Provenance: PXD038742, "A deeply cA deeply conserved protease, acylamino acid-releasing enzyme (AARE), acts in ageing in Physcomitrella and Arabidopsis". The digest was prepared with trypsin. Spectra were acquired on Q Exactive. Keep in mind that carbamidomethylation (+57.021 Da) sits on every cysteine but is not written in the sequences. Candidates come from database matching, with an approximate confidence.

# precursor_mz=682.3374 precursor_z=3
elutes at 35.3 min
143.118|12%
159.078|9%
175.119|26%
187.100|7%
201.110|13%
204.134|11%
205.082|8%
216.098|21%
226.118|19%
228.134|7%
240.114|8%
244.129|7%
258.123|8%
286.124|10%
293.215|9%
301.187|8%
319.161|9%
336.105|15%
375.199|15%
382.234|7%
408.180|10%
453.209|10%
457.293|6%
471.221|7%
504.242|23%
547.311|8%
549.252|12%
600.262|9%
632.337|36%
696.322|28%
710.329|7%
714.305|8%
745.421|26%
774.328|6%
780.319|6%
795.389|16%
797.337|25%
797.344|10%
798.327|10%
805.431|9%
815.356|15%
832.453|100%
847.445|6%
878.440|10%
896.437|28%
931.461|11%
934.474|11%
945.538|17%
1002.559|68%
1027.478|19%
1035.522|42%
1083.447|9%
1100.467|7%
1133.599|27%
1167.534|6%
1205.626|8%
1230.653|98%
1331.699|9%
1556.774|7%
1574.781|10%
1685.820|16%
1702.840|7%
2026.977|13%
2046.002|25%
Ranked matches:
- (ac)-GDKQENTPMGISLKEAER (confident, 99%)
Chemical formula: C84H141N25O32S; Mass error: +0.4 ppm; Matched intensity: 56%; Bonds covered: 14 of 17; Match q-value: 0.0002; Protein: Uncharacterized protein (LOC112282460, A9TM36); Position in protein: 2-19; Neutral mass: 2043.990 Da; Order not fixed by the main ion series: G1-K3, A16-E17
What each peak is: 175.12 (y1), 375.20 (y3), 504.24 (y4), 632.34 (y5), 745.42 (y6), 832.45 (y7), 945.54 (y8), 1002.56 (y9), 1133.60 (y10), 1230.65 (y11), 1331.70 (y12), 1574.78 (y14), 1702.84 (y15), 471.22 (b4), 600.26 (b5), 714.31 (b6), 815.36 (b7), 408.18 (b7^2+), 1100.47 (b10), 1556.77 (y14-18), 1685.82 (y15-17), 453.21 (b4-18), 797.34 (b7-18), 798.33 (b7-17), 1083.45 (b10-17), 244.13 (internal DK), 286.12 (internal PMG)
Likely also present: SAGITEDEISTLK/2 at m/z 682.35, with 159.08 (b2), 216.10 (b3), 805.43 (y7), 934.47 (y8), 1035.52 (y9), 1205.63 (y11)